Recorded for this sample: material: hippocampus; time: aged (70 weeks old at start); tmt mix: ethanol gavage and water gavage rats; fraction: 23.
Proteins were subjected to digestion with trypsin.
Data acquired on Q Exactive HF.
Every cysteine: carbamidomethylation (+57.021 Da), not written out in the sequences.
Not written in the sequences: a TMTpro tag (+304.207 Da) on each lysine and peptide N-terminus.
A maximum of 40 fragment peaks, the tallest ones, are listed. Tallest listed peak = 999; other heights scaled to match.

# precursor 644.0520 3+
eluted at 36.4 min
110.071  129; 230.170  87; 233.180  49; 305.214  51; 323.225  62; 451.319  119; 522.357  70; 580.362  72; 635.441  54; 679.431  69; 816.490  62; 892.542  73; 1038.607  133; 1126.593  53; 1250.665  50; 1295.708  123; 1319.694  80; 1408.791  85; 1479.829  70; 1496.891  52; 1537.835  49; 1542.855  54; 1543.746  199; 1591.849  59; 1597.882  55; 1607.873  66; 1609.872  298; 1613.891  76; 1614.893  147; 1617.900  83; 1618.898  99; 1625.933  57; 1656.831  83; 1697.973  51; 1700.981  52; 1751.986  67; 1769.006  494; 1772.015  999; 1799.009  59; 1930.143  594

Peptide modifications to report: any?
No, there is none to report.

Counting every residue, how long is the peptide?
Its length is 9 residues.

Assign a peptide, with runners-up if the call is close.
{"EGKDQELAK": "99%"}

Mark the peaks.
1930.143  prec
1038.607  b4
1295.708  b6
451.319  y1
1408.791  b7
892.542  y5
522.357  y2
1479.829  b8
635.441  y3
1496.891  y8
305.214  intact tag

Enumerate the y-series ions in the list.
y1, y2, y3, y5 and y8.